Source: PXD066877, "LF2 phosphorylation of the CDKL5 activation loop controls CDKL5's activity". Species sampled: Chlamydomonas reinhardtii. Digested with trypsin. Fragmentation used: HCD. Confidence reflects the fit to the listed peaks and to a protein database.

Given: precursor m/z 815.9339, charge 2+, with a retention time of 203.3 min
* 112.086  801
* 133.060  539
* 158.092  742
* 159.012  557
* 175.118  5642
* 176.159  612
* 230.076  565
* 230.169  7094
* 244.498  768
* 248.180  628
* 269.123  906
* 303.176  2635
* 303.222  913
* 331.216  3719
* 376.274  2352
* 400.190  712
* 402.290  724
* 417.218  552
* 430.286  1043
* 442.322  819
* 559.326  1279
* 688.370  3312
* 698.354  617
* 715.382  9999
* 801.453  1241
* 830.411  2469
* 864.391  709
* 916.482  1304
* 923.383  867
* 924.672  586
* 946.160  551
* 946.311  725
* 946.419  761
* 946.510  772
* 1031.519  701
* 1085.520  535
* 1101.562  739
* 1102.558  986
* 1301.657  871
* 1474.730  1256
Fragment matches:
y1 +R 175.118
y2 +Q 303.176
y3 +N 417.218
y6 +NAI 715.382
y7 +N(deam) 830.411
b1 +(tmt)-T 331.216
b2 +V 430.286
b3 +E 559.326
b4 +E 688.370
b5 +I 801.453
b6 +N(deam) 916.482
b8 +NA 1101.562
y1-NH3 158.092
y3-NH3 400.190
y6-NH3 698.354
a1 303.222
a2 402.290
internal N(deam)N 230.076
R-NH3 immonium 112.086
whole tag 230.169
b8+i 1102.558
Best candidate: (tmt)-TVEEIN(deam)NAINQR, probability 0.99
Calculated monoisotopic mass: 1629.8525 Da
Precursor error: +0.5 ppm
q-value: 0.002
Taxon: Chlamydomonas reinhardtii
Measured neutral mass: 1629.853 Da
Order not fixed by the main ion series: N7-A8